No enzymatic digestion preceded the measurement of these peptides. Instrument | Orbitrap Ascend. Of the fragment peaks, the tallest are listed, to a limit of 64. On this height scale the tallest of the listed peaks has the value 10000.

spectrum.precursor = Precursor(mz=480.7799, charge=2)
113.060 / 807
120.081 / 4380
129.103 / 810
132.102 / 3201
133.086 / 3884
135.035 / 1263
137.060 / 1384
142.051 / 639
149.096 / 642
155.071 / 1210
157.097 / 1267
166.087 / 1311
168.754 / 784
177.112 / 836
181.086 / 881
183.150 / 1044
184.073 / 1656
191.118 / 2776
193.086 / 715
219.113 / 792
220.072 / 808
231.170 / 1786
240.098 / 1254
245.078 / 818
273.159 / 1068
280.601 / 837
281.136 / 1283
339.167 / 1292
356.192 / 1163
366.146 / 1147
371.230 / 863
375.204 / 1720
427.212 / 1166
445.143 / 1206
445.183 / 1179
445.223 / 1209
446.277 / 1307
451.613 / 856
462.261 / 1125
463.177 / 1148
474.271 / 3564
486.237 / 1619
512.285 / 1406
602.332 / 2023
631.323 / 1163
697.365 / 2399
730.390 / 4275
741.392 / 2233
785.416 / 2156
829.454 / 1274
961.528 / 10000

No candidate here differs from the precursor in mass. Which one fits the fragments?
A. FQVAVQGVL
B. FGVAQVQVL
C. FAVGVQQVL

C fits best.

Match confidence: high
Annotation: 120.081 = immonium F, 132.102 = y1, 191.118 = a2, 219.113 = b2, 231.170 = y2, 356.192 = int VQQ, 375.204 = b4, 446.277 = a5, 474.271 = b5, 602.332 = b6, 730.390 = b7, 829.454 = b8